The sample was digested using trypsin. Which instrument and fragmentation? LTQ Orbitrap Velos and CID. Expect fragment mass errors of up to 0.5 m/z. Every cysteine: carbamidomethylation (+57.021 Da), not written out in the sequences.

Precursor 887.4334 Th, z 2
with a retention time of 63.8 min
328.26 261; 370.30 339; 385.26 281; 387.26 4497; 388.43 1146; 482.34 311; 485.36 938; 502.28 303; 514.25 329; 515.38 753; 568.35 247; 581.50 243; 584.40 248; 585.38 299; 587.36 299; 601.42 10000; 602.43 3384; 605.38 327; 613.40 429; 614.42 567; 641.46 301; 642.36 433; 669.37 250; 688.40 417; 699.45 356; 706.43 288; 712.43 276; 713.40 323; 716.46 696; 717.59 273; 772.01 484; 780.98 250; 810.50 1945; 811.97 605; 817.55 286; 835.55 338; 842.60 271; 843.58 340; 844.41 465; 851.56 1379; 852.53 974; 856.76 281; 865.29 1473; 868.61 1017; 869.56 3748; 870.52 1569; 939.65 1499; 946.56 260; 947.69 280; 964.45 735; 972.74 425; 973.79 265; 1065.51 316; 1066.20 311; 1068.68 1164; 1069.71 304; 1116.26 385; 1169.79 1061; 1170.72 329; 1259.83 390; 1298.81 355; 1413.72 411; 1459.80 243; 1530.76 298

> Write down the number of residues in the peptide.
16 residues in total.

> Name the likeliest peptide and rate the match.
VNFDETEEPVVAEAPK
Confidence: 99%
Could also be: nothing close

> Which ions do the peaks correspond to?
- y5, 515.38
- y6 +V, 614.42
- y7 +V, 713.40
- y8 +P, 810.50
- y9 +E, 939.65
- y10 +E, 1068.68
- y11 +T, 1169.79
- y11++, 585.38
- y12 +E, 1298.81
- y13 +D, 1413.72
- y14++ +F, 780.98
- b5, 605.38
- b6 +T, 706.43
- b7 +E, 835.55
- b8 +E, 964.45
- b13, 1459.80
- b14 +A, 1530.76
- b5-H2O, 587.36
- b6-H2O, 688.40
- b7-H2O, 817.55
- b8-H2O, 946.56
- y10 iso1, 1069.71
- y11 iso1, 1170.72

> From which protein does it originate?
DNA-directed RNA polymerase subunit alpha (rpoA, Q1D748), residues 235 to 250.